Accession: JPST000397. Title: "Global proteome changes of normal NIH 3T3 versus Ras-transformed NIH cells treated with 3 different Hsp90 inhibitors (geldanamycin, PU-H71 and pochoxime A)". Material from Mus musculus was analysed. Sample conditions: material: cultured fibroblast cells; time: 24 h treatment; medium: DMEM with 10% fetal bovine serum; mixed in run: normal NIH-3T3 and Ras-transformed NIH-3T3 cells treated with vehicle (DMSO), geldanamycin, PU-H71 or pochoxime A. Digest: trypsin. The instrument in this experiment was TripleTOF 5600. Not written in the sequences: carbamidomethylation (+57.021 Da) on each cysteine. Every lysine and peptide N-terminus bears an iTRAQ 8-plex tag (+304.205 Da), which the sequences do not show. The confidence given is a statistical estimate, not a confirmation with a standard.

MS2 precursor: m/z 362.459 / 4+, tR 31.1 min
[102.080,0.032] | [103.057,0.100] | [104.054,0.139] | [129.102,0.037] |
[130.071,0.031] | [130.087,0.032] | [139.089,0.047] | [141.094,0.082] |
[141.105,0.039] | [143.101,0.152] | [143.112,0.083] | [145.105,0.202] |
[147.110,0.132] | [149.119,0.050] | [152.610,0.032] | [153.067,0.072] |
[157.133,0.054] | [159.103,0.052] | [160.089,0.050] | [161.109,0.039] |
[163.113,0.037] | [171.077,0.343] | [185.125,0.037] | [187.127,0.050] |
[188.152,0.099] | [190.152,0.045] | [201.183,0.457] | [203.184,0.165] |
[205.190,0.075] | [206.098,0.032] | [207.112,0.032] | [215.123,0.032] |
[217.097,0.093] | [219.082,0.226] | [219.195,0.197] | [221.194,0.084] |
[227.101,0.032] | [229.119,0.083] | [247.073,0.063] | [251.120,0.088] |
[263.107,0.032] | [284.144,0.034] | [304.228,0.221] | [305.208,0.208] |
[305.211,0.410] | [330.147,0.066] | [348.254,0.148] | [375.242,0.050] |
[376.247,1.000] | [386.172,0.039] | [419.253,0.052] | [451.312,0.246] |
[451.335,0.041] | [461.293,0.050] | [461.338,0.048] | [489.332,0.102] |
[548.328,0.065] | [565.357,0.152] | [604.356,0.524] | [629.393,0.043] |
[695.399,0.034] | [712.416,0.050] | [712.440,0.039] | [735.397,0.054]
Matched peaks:
  451.312 y1 +K
  565.357 y2 +N
  376.247 b1 +A
  489.332 b2 +I
  604.356 b3 +D
  735.397 b4 +M
  548.328 y2-NH3
  695.399 y3-NH3
  348.254 a1
  461.338 a2
  104.054 immonium M
  305.211 intact tag
First choice: AIDMFNK (firm, 99%)
Modifications: only the fixed ones; Calculated monoisotopic mass: 1445.8162 Da; Intensity explained: 39%; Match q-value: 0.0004; Stretches of unproven order: none